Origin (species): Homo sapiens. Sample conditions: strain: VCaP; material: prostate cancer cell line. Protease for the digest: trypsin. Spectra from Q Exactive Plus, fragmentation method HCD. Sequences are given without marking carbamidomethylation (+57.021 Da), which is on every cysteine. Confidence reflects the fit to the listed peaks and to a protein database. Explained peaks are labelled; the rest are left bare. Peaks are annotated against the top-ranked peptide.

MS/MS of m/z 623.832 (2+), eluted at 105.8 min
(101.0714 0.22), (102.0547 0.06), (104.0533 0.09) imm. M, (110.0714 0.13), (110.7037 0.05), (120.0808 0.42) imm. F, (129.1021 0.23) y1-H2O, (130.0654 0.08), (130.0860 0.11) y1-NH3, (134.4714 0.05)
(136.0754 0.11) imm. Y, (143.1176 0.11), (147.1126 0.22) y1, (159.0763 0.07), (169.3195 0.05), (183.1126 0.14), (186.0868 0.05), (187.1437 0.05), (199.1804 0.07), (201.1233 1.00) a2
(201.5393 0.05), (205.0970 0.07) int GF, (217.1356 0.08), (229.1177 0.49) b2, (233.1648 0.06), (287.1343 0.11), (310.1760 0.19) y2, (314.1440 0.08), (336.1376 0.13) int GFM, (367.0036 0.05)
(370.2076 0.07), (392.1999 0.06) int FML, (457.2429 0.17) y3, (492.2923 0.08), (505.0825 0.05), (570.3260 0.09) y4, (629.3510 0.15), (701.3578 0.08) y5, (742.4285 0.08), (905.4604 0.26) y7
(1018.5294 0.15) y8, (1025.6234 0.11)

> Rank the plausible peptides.
#1 DLLGFMLFYK | confident

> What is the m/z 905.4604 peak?
m/z: 905.4604 | Ion: y7 | Description: the last 7 residues (GFMLFYK), charge 1+

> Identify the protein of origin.
Insulin receptor (INSR, P06213), residues 526 to 535.